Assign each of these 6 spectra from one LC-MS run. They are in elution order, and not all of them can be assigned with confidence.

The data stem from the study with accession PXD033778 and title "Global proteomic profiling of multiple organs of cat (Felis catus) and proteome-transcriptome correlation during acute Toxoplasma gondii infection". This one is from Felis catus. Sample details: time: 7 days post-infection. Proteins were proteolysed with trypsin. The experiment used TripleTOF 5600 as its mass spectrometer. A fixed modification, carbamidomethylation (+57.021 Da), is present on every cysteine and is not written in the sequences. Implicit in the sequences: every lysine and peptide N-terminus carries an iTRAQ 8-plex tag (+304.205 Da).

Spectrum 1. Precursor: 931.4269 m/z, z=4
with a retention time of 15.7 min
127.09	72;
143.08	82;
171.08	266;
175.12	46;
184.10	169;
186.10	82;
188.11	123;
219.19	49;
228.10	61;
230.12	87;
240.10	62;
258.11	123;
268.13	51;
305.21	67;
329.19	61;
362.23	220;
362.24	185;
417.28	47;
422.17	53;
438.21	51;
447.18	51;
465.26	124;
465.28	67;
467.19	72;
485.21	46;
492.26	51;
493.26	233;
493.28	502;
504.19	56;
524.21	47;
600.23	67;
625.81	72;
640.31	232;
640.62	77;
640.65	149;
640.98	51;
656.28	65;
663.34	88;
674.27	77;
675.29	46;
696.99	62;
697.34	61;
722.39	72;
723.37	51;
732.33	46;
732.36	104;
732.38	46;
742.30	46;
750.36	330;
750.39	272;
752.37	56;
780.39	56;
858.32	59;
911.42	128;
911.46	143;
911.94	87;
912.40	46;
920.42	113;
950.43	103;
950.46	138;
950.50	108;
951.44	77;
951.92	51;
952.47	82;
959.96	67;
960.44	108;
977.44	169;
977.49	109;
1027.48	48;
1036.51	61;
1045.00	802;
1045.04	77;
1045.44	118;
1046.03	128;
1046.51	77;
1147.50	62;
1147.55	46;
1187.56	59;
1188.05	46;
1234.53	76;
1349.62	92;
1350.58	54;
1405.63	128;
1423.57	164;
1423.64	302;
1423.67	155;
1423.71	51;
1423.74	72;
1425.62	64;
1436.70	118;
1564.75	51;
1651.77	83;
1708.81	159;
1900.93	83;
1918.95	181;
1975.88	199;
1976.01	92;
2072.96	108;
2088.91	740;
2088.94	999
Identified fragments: none made
Best match: none found

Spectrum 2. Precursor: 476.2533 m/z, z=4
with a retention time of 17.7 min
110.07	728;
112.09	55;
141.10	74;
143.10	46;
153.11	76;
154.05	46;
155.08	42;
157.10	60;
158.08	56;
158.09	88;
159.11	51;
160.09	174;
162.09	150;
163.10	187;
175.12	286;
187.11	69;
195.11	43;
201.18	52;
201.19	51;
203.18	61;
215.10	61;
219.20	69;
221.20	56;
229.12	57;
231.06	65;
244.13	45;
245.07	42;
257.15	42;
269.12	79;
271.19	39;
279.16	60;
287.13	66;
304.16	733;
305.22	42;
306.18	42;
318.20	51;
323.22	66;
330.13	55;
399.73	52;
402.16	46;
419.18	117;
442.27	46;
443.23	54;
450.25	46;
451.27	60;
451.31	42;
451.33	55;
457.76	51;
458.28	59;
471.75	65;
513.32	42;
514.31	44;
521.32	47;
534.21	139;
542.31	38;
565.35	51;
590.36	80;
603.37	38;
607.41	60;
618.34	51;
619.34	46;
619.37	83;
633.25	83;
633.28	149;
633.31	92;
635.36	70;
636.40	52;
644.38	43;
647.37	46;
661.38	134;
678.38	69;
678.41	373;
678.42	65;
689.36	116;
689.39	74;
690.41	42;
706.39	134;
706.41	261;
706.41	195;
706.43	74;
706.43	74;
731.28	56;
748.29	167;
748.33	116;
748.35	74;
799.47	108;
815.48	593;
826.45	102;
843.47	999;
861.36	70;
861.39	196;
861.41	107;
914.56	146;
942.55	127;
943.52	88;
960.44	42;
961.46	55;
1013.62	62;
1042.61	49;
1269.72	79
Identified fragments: none made
Best match: no confident match

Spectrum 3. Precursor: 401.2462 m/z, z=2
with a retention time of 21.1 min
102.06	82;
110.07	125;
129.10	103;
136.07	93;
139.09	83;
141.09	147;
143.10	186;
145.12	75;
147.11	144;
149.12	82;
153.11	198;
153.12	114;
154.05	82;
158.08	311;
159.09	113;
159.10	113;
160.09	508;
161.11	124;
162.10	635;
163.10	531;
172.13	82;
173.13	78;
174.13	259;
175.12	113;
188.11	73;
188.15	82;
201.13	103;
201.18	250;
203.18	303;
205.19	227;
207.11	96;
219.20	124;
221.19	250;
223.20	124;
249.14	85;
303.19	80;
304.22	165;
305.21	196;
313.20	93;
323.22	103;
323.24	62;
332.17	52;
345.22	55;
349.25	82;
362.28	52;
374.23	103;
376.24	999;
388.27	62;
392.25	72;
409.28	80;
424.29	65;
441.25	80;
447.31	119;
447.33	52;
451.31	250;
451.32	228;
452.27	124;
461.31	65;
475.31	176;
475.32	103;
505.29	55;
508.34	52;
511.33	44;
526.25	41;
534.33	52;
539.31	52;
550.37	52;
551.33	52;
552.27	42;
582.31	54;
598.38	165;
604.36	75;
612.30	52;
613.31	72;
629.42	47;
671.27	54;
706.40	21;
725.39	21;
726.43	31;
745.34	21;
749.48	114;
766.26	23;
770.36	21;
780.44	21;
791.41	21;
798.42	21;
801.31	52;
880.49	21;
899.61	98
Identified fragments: none made
Best match: not identified

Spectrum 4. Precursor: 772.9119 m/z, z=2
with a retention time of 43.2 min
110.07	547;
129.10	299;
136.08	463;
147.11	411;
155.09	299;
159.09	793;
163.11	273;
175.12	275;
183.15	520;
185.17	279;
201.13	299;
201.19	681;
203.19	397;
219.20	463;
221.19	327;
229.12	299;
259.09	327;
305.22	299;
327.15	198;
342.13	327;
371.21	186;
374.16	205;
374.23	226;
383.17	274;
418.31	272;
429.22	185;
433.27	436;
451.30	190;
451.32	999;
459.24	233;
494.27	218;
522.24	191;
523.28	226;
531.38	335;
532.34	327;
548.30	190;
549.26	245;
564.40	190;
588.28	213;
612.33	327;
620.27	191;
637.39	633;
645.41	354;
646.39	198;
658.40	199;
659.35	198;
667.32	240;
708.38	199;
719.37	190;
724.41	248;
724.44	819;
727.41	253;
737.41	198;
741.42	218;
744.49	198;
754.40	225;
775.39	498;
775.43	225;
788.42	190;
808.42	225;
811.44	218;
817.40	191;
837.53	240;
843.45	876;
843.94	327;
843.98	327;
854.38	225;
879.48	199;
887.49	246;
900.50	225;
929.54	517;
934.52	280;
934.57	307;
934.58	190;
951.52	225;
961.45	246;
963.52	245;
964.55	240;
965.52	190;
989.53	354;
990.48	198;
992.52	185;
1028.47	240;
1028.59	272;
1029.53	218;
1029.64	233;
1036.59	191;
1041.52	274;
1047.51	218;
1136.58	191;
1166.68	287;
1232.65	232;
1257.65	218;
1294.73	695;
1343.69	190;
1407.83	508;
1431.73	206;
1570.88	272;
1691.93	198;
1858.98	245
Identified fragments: none made
Best match: none found

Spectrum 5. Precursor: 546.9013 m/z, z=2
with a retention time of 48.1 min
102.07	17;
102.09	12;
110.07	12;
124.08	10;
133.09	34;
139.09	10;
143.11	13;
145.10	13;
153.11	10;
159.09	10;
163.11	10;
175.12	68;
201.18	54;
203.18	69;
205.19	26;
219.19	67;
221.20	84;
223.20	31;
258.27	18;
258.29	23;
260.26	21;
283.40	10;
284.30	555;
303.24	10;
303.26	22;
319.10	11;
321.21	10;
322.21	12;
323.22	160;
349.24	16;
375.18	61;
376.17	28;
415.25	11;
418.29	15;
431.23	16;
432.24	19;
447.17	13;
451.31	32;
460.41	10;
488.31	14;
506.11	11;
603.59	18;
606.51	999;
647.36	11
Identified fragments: none made
Best match: unassigned

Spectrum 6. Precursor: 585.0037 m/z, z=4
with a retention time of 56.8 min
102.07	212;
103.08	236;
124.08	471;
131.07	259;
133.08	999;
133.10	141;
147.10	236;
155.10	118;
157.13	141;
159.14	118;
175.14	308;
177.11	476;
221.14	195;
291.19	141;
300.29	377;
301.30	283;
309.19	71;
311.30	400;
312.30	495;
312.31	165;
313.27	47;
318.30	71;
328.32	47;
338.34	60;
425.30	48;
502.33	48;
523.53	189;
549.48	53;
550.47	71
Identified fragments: none made
Best match: no peptide assigned